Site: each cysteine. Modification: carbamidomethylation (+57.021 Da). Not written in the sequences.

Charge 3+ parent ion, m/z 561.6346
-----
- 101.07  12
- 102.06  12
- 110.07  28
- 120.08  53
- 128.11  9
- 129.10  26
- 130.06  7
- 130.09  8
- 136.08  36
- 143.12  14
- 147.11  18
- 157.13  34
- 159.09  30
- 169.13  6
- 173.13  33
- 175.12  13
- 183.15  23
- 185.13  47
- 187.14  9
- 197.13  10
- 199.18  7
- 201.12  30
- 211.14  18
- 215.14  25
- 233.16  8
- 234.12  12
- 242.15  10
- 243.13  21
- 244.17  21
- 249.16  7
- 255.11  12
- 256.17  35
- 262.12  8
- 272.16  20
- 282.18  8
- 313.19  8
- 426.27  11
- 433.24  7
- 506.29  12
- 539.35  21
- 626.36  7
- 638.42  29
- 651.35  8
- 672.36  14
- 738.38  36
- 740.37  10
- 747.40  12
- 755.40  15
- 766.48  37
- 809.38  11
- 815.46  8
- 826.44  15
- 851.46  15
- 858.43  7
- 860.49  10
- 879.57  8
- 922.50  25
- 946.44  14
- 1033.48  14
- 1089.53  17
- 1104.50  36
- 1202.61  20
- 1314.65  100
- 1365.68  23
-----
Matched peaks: 1314.65 is y11, 120.08 is imm. F, 185.13 is b2, 1104.50 is y9, 256.17 is b3, 157.13 is a2, 110.07 is imm. H, 272.16 is int. IAS, 1033.48 is y8, 946.44 is y7, 809.38 is y6, 282.18 is int. AIP, 433.24 is y3
Top candidate: LAAIPIASHFNDTFR(+10)
Assignment confidence: very strong
Competing matches: -
Modifications: a heavy SILAC label on R15 | Precursor mass error: +0.2 ppm | Share of listed intensity explained: 33% | Bonds covered: 8 of 14 | Organism: Gallus gallus

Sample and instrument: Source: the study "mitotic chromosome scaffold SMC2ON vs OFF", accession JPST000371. The sample was taken from Gallus gallus. Experimental condition: material: mitotic chromosome scaffold; silac mix: SMC2 on versus SMC2 off. Digested with trypsin. Tandem mass spectra were obtained on LTQ Orbitrap Velos.